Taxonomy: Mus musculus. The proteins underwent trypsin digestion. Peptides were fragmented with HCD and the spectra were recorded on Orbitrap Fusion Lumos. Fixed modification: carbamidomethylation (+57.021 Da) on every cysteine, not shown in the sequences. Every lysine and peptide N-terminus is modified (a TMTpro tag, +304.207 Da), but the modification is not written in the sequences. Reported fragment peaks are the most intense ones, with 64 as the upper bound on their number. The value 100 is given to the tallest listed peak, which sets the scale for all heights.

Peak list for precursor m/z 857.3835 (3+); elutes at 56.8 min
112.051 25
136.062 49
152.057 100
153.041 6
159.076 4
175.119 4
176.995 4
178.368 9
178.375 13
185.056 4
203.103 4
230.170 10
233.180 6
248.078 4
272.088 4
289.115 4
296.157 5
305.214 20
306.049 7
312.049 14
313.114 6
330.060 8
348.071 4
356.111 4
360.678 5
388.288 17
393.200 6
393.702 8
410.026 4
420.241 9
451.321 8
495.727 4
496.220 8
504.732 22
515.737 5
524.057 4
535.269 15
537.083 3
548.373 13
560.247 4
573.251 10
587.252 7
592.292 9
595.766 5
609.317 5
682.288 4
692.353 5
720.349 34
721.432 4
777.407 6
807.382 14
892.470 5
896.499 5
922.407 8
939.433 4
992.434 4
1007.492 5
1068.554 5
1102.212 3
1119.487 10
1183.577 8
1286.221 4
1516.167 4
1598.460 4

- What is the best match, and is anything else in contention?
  {"DDGQSDS[Phospho]QAVDGDGKTEAS": "99%"}

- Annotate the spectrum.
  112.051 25 ?
136.062 49 ?
152.057 100 ?
153.041 6 ?
159.076 4 y2-H2O
175.119 4 ?
176.995 4 ?
178.368 9 ?
178.375 13 ?
185.056 4 ?
203.103 4 ?
230.170 10 ?
233.180 6 ?
248.078 4 ?
272.088 4 ?
289.115 4 ?
296.157 5 ?
305.214 20 whole tag
306.049 7 ?
312.049 14 ?
313.114 6 ?
330.060 8 ?
348.071 4 ?
356.111 4 ?
360.678 5 ?
388.288 17 ?
393.200 6 ?
393.702 8 ?
410.026 4 ?
420.241 9 b1
451.321 8 ?
495.727 4 ?
496.220 8 ?
504.732 22 ?
515.737 5 ?
524.057 4 ?
535.269 15 b2
537.083 3 ?
548.373 13 ?
560.247 4 ?
573.251 10 ?
587.252 7 ?
592.292 9 b3
595.766 5 ?
609.317 5 ?
682.288 4 ?
692.353 5 a4
720.349 34 b4
721.432 4 ?
777.407 6 ?
807.382 14 b5
892.470 5 ?
896.499 5 y6
922.407 8 b6
939.433 4 ?
992.434 4 ?
1007.492 5 ?
1068.554 5 y8
1102.212 3 ?
1119.487 10 b8-H3PO4
1183.577 8 y9
1286.221 4 ?
1516.167 4 ?
1598.460 4 ?